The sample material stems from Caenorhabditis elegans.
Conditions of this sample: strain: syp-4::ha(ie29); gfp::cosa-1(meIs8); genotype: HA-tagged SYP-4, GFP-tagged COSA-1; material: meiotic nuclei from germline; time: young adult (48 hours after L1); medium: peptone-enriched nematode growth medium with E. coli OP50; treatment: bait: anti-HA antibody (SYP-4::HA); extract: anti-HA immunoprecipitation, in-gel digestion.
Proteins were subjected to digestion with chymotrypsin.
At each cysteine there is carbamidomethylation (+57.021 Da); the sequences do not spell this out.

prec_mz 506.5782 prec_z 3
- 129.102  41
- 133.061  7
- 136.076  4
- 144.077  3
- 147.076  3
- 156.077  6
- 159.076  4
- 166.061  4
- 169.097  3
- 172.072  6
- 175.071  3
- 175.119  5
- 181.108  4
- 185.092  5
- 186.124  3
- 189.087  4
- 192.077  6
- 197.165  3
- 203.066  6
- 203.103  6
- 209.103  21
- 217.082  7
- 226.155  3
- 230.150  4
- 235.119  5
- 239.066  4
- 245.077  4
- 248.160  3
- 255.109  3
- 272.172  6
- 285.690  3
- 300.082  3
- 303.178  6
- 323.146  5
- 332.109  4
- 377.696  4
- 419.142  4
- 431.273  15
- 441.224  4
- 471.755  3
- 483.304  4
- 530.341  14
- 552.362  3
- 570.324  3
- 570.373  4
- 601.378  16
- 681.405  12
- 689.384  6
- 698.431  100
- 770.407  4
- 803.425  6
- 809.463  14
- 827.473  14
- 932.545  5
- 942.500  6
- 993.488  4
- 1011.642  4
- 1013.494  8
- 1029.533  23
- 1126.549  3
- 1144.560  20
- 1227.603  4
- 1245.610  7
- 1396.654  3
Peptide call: NGTTDSDEPAVKRQ, 99%
Elemental formula: C60H100N20O26
Calculated mass: 1516.7118 Da
Precursor error: +0.7 ppm
Cleavages seen: 12 of 13
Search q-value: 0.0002
Protein match: Proteasome activator complex subunit 3 (psme-3, Q95PZ7)
Protein positions: 71-84
Taxon: Caenorhabditis elegans
Measured neutral mass: 1516.713 Da
Peptide ends: one end was not made by the enzyme
Fragment annotation: y1+ (147.076), y2+ (303.178), y3+ (431.273), y4+ (530.341), y5+ (601.378), y6+ (698.431), y7+ (827.473), y8+ (942.500), y8++ (471.755), y9+ (1029.533), y10+ (1144.560), y11+ (1245.610), b2+ (172.072), y6-NH3+ (681.405), y7-H2O+ (809.463), y10-H2O+ (1126.549), y11-H2O+ (1227.603), b3-H2O+ (255.109), a2+ (144.077), int. GT (159.076), int. PA (169.097), int. DS-CO (175.071), int. TT-H2O (185.092), int. TD-CO (189.087), int. DS (203.066), int. TT (203.103), int. TD (217.082), int. DE (245.077), int. SDE (332.109), int. TDSD (419.142), int. PAVKR (552.362)